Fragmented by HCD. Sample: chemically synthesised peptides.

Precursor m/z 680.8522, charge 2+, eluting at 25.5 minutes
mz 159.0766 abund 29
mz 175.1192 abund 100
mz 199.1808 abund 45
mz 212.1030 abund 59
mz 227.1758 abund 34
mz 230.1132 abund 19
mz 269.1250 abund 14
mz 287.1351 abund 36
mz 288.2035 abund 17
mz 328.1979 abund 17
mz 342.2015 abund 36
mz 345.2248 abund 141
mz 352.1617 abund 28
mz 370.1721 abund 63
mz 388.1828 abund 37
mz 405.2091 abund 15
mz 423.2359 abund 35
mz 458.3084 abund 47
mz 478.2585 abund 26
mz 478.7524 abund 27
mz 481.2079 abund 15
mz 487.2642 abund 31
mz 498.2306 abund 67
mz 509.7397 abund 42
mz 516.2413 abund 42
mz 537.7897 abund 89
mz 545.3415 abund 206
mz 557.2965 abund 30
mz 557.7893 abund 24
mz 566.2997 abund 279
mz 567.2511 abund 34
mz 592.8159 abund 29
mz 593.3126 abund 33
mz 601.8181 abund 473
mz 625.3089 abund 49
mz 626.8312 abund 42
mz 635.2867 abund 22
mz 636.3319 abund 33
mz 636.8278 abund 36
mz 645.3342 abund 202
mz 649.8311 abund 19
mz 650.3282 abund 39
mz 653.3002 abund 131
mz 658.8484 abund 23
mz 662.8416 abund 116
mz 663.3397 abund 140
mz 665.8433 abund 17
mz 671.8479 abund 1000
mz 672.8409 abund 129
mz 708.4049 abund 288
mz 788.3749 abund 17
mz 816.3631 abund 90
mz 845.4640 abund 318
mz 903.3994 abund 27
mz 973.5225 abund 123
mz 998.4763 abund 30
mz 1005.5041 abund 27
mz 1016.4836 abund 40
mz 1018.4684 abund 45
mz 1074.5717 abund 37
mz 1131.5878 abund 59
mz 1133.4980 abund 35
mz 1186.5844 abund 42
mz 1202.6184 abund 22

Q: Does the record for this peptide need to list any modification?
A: Negative.

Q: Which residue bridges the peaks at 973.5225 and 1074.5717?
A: A residue mass of 101.0477, that of threonine (T), matches the observed gap of 101.0492.

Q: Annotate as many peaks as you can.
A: prec-H2O 2+ at 671.8479, y11 2+ at 601.8181, y7 at 845.4640, y6 at 708.4049, y10 2+ at 566.2997, y5 at 545.3415, y12 2+ at 645.3342, y3 at 345.2248, b7 at 653.3002, y8 at 973.5225, y1 at 175.1192, b8 at 816.3631, y9 2+ at 537.7897, b6-H2O at 498.2306, b5-H2O at 370.1721, b3-H2O at 212.1030, y10 at 1131.5878, a7 at 625.3089, y4 at 458.3084, b6 at 516.2413, b12 at 1186.5844, b10 at 1016.4836, b5 at 388.1828, y9 at 1074.5717, b4 at 287.1351, y12-H2O 2+ iso1 at 636.8278, y7 2+ at 423.2359, y11-H2O 2+ iso1 at 593.3126, y12-H2O 2+ at 636.3319, y8 2+ at 487.2642, y10-H2O 2+ at 557.2965, b10-H2O at 998.4763, y11-H2O 2+ at 592.8159, b2 at 159.0766, b9 at 903.3994, y8-NH3 2+ at 478.7524, y8-H2O 2+ at 478.2585, y10-NH3 2+ at 557.7893, b7-H2O at 635.2867, y11 at 1202.6184, b3 at 230.1132, y2 at 288.2035, y3-NH3 at 328.1979, a8 at 788.3749, b4-H2O at 269.1250

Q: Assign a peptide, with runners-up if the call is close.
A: ASAGTQHYSIGLR
P(correct): 0.99

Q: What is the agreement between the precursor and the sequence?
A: The theoretical m/z is 680.8520, which gives an error of +0.2 ppm.

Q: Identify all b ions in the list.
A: b2, b3, b4, b5, b6, b7, b8, b9, b10 and b12.